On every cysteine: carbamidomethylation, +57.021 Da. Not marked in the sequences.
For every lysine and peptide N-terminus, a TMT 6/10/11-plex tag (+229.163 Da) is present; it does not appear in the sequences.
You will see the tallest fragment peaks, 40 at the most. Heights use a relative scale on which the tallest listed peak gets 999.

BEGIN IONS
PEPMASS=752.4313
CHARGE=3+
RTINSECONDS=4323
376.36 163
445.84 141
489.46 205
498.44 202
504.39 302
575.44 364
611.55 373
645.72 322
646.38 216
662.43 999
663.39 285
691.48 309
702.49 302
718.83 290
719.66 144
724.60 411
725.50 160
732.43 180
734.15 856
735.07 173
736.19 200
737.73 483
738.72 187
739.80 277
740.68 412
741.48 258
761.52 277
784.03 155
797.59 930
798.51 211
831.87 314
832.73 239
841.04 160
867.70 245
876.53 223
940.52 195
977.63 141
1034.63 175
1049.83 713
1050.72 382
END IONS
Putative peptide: KHPSSPECLVSAQK
Posterior probability: 0.99
Chemical formula: C90[13C]12H170N23[15N]3O28S; Calculated mass: 2254.2712 Da; Error: +0.4 ppm; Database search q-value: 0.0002; Protein match: Nuclear mitotic apparatus protein 1 (NUMA1, Q14980); Taxon: Homo sapiens; Precursor neutral mass: 2254.272 Da
Peak identities: 376.36: y1, 498.44: b5^2+, 504.39: y2, 575.44: y3, 611.55: b7^2+, 662.43: y4, 663.39: y4 isotope, 691.48: b8^2+, 724.60: b2, 725.50: b2 isotope, 761.52: y5, 797.59: b10^2+, 841.04: b11^2+, 867.70: b12-18^2+, 876.53: b12^2+, 940.52: b13^2+, 977.63: b5-18, 1034.63: y7

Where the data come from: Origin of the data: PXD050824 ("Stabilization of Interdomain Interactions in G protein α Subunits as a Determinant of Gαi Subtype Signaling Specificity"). Species: Homo sapiens. Protease for the digest: trypsin. MS/MS on Orbitrap Fusion, fragmentation by CID. Expect fragment mass errors of up to 0.5 m/z.